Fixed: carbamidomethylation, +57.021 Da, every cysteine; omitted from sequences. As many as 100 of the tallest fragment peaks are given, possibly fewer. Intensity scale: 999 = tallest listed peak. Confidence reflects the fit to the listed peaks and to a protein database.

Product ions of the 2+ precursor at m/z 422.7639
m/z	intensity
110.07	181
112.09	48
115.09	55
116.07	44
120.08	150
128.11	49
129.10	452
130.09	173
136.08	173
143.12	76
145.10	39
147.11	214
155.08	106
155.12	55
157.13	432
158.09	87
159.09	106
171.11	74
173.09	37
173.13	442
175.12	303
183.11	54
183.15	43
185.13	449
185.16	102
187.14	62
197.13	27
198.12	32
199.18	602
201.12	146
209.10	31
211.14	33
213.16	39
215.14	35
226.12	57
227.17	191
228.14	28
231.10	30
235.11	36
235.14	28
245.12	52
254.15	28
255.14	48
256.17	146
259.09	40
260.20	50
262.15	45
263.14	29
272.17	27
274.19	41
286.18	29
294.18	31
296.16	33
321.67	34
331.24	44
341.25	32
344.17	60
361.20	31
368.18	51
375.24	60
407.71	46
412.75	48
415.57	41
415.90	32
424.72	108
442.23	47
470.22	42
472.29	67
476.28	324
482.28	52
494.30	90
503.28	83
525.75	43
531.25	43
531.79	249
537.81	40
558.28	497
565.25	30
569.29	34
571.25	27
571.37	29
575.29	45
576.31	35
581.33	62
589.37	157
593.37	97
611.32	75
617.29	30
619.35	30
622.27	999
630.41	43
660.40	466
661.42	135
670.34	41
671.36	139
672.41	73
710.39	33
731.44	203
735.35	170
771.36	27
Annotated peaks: y1+ +R 175.12, y2+ +S 262.15, y3+ +L 375.24, y4+ +T 476.28, y5+ +I 589.37, y6+ +A 660.40, y7+ +A 731.44, b2+ +LA 185.13, b3+ +A 256.17, y1-NH3+ 158.09, y2-NH3+ 245.12, y5-H2O++ 286.18, a2+ 157.13, immonium R-NH3 112.09
Best hit: LAAITLSR (prob. 0.99)
PTMs: none
Molecular formula: C37H69N11O11
Theoretical neutral mass: 843.5178 Da
Mass error: -5.4 ppm
Bonds covered: 7 of 7
Precursor neutral mass: 843.513 Da

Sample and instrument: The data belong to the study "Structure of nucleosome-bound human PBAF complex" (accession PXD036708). Sample: Homo sapiens. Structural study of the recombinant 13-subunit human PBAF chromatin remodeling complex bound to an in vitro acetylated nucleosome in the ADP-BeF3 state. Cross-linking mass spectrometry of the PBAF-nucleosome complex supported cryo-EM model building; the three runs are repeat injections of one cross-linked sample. Recorded for this sample: strain: Expi293F; material: purified recombinant PBAF complex bound to acetylated nucleosome; treatment: DSS cross-linking with ADP-BeF3. The protein sample was treated with trypsin for digestion. The instrument was Q Exactive, and the fragmentation method was HCD.